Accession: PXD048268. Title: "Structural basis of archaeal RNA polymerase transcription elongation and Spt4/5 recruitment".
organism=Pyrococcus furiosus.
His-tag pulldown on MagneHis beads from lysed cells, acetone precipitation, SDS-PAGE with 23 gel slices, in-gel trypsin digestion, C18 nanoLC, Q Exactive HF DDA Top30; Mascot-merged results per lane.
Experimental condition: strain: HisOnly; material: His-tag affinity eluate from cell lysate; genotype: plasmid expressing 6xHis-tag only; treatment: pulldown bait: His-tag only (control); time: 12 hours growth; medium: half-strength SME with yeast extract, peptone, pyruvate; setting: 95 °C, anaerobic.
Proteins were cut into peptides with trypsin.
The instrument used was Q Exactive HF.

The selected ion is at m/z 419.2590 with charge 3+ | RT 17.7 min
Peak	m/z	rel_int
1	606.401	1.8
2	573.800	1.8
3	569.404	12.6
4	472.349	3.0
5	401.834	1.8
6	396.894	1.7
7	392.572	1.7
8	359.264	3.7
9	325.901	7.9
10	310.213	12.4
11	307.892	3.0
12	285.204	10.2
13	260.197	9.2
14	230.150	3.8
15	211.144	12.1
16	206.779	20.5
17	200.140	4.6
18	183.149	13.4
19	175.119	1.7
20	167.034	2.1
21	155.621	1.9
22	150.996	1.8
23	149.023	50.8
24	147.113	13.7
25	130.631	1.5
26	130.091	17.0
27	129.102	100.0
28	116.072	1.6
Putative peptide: TKEEAKPIVLK
Assignment confidence: 99%
Mods: none
Formula: C57H102N14O17
Share of listed intensity explained: 49%
Bond coverage: 6 of 10
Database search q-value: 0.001
Protein match: Ketoisovalerate oxidoreductase subunit VorD (vorD, Q51800)
Taxon: Pyrococcus furiosus
Precursor neutral mass: 1254.755 Da
Residues whose order the peaks leave open: T1-K2, E3-K6
Interpreted peaks:
m/z 129.102: y(1)-H2O
m/z 147.113: y(1)
m/z 569.404: y(5)
m/z 285.204: y(5)^2
m/z 260.197: y(2)
m/z 230.150: b(2)
m/z 359.264: y(3)
m/z 472.349: y(4)